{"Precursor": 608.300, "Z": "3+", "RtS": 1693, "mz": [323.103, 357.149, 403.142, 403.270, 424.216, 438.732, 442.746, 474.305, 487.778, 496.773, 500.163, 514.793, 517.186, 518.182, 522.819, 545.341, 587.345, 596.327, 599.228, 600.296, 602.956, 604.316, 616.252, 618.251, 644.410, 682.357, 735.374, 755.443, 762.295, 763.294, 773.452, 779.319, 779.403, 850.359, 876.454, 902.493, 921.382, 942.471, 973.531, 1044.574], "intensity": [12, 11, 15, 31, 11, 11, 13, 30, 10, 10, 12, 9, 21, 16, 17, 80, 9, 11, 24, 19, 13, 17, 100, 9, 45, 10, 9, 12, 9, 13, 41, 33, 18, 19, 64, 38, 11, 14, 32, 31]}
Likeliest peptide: C[Carbamidomethyl]NQNVYAAEEVAAAGKK
Est. probability: 99%
Runners-up: none found
Modified residues: carbamidomethylation on C1
Chemical formula: C76H123N23O27S
Bonds covered: 11 of 16
Order not shown by the fragments: C1-Q3, A14-K17
Marked peaks: b3 = 403.14, y4 = 403.27, y9-H2O^2 = 442.75, y5 = 474.31, b4-NH3 = 500.16, b4 = 517.19, y6 = 545.34, b5-NH3 = 599.23, y12^2 = 604.32, b5 = 616.25, y7 = 644.41, y8-H2O = 755.44, b6-NH3 = 762.30, y8 = 773.45, b6 = 779.32, b7 = 850.36, y9 = 902.49, b8 = 921.38, y10 = 973.53, y11 = 1044.57

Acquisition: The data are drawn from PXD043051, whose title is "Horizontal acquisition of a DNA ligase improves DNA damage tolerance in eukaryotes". The origin of the sample is Adineta vaga. Conditions of this sample: material: whole animal soluble protein extract. The peptides come from proteins digested with trypsin. These spectra were measured on timsTOF Pro.